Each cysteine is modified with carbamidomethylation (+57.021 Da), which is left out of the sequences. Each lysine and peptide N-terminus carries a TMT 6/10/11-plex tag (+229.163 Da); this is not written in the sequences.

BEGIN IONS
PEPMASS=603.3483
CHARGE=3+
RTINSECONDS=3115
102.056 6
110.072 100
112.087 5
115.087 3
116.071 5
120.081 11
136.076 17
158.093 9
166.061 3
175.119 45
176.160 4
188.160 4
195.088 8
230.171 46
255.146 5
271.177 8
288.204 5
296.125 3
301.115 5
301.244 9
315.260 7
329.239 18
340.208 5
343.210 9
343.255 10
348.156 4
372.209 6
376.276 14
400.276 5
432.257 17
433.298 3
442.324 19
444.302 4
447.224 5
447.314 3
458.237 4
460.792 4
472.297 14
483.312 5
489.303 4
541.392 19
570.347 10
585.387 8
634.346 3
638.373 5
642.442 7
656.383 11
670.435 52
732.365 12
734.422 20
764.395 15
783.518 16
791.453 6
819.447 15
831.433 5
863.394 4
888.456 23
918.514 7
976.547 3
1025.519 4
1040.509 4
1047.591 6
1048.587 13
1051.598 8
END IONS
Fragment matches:
mz,ion
175.119,y1 +R
432.257,y4 +VAS
732.365,y7 +GQD
831.433,y8 +V
888.456,y9 +G
1025.519,y10 +H
329.239,b1 +V
442.324,b2 +I
541.392,b3 +V
670.435,b4 +E
783.518,b5 +I
460.792,b6 2+ +H
489.303,b7 2+ +G
158.093,y1-NH3
301.244,a1
642.442,a4
195.088,internal-HG
301.115,internal-GQD
102.056,immonium E
110.072,immonium H
112.087,immonium R-NH3
230.171,tag ion
Ranking:
1. VIVEIHGVGQDVASR | 99%
Modifications: only the fixed ones | Elemental formula: C76[13C]4H135N22[15N]O24 | Explained intensity: 59% | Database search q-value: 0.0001 | Source protein: 1-phosphatidylinositol 4,5-bisphosphate phosphodiesterase delta-1 (Plcd1, Q8R3B1) | Location: 656-670 | Species: Mus musculus

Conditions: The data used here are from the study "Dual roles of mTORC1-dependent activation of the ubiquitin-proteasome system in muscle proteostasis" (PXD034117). Biological source: Mus musculus. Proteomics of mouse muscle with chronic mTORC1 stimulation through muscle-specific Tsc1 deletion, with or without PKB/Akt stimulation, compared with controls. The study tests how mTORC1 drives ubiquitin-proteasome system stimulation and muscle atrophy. Sample details: material: skeletal muscle. The proteins underwent trypsin digestion. Spectra from Q Exactive HF.